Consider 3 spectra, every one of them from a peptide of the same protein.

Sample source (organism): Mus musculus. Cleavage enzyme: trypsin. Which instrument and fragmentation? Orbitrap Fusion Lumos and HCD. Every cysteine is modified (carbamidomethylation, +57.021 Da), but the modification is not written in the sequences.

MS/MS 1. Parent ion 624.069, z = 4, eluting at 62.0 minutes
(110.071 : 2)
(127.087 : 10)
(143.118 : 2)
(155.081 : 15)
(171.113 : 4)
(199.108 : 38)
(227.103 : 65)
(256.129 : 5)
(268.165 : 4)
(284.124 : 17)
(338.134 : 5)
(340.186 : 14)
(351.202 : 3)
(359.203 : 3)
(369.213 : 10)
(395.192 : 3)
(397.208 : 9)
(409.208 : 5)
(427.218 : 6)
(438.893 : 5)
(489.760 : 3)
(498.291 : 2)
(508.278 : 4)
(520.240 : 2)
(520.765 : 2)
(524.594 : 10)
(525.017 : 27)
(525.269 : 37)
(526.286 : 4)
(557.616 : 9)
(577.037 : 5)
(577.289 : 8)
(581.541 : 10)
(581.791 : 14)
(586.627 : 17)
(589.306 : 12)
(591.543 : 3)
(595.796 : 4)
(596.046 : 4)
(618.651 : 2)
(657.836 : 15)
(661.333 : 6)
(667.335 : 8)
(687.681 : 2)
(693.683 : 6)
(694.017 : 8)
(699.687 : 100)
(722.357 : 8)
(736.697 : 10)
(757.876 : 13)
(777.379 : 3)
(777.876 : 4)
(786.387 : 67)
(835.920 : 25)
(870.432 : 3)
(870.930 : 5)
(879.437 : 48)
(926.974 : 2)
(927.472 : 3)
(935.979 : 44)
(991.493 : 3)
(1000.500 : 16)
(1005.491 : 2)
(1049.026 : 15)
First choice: LGPEPELSVGAEHQAATFSGRPSR
Estimated probability: 99%
Peak labels: 359.203 [y3], 489.760 [y9^2], 589.306 [y11^2], 657.836 [y12^2], 438.893 [y12^3], 722.357 [y13^2], 757.876 [y14^2], 786.387 [y15^2], 524.594 [y15^3], 835.920 [y16^2], 557.616 [y16^3], 879.437 [y17^2], 586.627 [y17^3], 935.979 [y18^2], 1000.500 [y19^2], 667.335 [y19^3], 1049.026 [y20^2], 699.687 [y20^3], 581.541 [y22^4], 595.796 [y23^4], 171.113 [b2], 268.165 [b3], 397.208 [b4], 777.379 [y15-H2O^2], 777.876 [y15-NH3^2], 870.432 [y17-H2O^2], 870.930 [y17-NH3^2], 926.974 [y18-H2O^2], 927.472 [y18-NH3^2], 991.493 [y19-H2O^2], 143.118 [a2], 369.213 [a4], 127.087 [internal GP-CO], 155.081 [internal GP], 199.108 [internal PE-CO], 227.103 [internal PE], 284.124 [internal GPE], 340.186 [internal PEL], 427.218 [internal PELS], 526.286 [internal PELSV], 110.071 [Imm-H], 581.791 [y22^4 isotope], 596.046 [y23^4 isotope]

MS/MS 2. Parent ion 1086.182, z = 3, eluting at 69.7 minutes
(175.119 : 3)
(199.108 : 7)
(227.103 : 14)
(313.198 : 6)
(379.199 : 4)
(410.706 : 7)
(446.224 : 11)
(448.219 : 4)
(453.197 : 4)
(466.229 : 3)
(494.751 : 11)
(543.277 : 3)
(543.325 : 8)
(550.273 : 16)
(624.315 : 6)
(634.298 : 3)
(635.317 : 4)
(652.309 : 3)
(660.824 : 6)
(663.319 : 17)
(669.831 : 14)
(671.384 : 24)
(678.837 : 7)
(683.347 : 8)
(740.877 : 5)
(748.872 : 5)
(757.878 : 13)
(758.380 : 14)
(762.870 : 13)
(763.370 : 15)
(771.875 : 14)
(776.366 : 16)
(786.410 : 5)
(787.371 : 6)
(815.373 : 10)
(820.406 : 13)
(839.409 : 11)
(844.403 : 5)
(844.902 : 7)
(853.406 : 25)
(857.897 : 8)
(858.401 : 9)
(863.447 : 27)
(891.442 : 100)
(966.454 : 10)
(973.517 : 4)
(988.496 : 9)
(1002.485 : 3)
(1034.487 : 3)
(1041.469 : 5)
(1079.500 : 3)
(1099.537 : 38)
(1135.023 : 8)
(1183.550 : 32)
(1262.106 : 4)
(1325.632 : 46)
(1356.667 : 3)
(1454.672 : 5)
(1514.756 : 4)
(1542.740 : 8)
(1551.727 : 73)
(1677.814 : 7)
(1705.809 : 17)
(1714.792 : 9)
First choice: RGVPGSEHAPPPSSWYPEPEPSEDQPSALR
Estimated probability: 99%
Peak labels: 175.119 [y1], 543.325 [y5], 671.384 [y6], 786.410 [y7], 1002.485 [y9], 1099.537 [y10], 550.273 [y10^2], 1325.632 [y12], 663.319 [y12^2], 1454.672 [y13], 1551.727 [y14], 776.366 [y14^2], 1714.792 [y15], 857.897 [y15^2], 1135.023 [y20^2], 1183.550 [y21^2], 313.198 [b3], 683.347 [b7], 820.406 [b8], 410.706 [b8^2], 891.442 [b9], 446.224 [b9^2], 988.496 [b10], 494.751 [b10^2], 543.277 [b11^2], 635.317 [b13^2], 1356.667 [b14], 678.837 [b14^2], 1542.740 [b15], 771.875 [b15^2], 1705.809 [b16], 853.406 [b16^2], 966.454 [b18^2], 1079.500 [b20^2], 669.831 [b14-H2O^2], 762.870 [b15-H2O^2], 844.403 [b16-H2O^2], 863.447 [a9], 1514.756 [a15], 1677.814 [a16], 199.108 [internal PE-CO], 227.103 [internal PE], 379.199 [internal PPPS], 453.197 [internal PEPE], 466.229 [internal PPPSS], 652.309 [internal PPPSSW], 763.370 [b15-H2O^2 isotope], 844.902 [b16-H2O^2 isotope], 858.401 [y15^2 isotope]

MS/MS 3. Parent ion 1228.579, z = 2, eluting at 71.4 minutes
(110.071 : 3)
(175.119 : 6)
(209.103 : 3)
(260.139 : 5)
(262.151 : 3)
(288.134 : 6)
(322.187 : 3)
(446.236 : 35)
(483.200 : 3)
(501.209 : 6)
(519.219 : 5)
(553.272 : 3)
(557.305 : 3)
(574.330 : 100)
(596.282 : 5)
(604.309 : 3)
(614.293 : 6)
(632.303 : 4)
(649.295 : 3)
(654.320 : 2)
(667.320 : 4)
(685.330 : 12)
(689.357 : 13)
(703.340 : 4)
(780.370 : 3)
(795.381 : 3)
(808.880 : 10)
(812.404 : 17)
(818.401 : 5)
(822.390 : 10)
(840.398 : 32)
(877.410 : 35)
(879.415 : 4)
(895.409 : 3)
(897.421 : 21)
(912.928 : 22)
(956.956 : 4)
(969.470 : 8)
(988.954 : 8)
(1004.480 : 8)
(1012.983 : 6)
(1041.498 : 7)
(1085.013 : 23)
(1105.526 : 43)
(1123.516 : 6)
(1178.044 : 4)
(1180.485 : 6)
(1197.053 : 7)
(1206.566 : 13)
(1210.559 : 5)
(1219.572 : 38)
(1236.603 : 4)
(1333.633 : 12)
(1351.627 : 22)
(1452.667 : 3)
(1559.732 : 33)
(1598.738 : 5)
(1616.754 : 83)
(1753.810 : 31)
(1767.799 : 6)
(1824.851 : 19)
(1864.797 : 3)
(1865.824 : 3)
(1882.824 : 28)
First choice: TWSGSIAHGPELDTWEDKPSSR
Estimated probability: 99%
Peak labels: 175.119 [y1], 262.151 [y2], 446.236 [y4], 574.330 [y5], 689.357 [y6], 818.401 [y7], 1004.480 [y8], 1105.526 [y9], 1333.633 [y11], 667.320 [y11^2], 1559.732 [y13], 780.370 [y13^2], 1616.754 [y14], 808.880 [y14^2], 1753.810 [y15], 877.410 [y15^2], 1824.851 [y16], 912.928 [y16^2], 969.470 [y17^2], 1012.983 [y18^2], 1041.498 [y19^2], 1085.013 [y20^2], 1178.044 [y21^2], 288.134 [b2], 519.219 [b5], 632.303 [b6], 703.340 [b7], 840.398 [b8], 897.421 [b9], 1123.516 [b11], 1236.603 [b12], 1351.627 [b13], 1452.667 [b14], 1767.799 [b16], 1882.824 [b17], 557.305 [y5-NH3], 1598.738 [y14-H2O], 501.209 [b5-H2O], 614.293 [b6-H2O], 685.330 [b7-H2O], 822.390 [b8-H2O], 879.415 [b9-H2O], 1864.797 [b17-H2O], 260.139 [a2], 604.309 [a6], 812.404 [a8], 1219.572 [prec-H2O^2], 209.103 [internal AH], 322.187 [internal IAH], 110.071 [Imm-H]

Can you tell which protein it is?
BLOC-1-related complex subunit 6 (Borcs6, Q9D6W8).

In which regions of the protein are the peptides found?
LGPEPELSVGAEHQAATFSGRPSR (8-31), TWSGSIAHGPELDTWEDKPSSR (64-85), RGVPGSEHAPPPSSWYPEPEPSEDQPSALR (95-124).

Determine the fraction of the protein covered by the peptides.
76 of the 360 residues, or 21%.